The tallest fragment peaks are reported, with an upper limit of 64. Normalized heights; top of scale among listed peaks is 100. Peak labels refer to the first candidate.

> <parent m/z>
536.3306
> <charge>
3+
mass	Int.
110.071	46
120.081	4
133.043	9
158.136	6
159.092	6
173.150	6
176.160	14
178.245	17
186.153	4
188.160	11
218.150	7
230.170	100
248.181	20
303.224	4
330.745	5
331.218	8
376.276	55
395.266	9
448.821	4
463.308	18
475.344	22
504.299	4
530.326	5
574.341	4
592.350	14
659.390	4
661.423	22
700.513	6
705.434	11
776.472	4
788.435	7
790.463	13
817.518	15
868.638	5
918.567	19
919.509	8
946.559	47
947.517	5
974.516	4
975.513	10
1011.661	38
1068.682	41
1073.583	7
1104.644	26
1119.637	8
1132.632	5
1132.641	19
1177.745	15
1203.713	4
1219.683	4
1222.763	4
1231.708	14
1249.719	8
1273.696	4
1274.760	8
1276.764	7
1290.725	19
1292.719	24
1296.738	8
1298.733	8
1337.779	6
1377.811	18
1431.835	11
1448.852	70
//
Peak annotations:
- 230.170: cleaved tag
- 376.276: y1+
- 946.559: b4+
- 1104.644: a5+
- 475.344: y2+
- 661.423: y3+
- 918.567: a4+
- 1132.641: b5+
- 817.518: b3+
- 1231.708: b6+
- 790.463: y4+
- 919.509: y5+
- 331.218: b1+
- 1276.764: y6+
- 159.092: immonium W
- 530.326: p-H2O+++
- 303.224: a1+
- 1203.713: a6+
Sequence: (+229.16)-TK(+229.16)EEWVK(+229.16), probability 0.99
Chemical formula: C66[13C]12H126N13[15N]3O19; Precursor mass error: +0.1 ppm; Backbone bonds with an ion: 6 of 6; Taxon: Homo sapiens; Precursor neutral mass: 1605.970 Da; Order taken from the database: none

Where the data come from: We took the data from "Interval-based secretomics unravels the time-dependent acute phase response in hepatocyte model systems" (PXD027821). The material is from Homo sapiens. The study measures time-resolved protein secretion of the hepatocyte cell lines HepG2 and HepaRG after acute-phase stimulation with IL1b or IL6, using short serum-free collection windows over several days. It also tests ADAM and matrix metalloprotease inhibitors, such as TAPI-0, for their effect on cell surface shedding. Samples were multiplexed with TMT labels. Sample details: material: secretome (cell culture supernatant). Digestion enzyme: trypsin. The measurements were made on Q Exactive.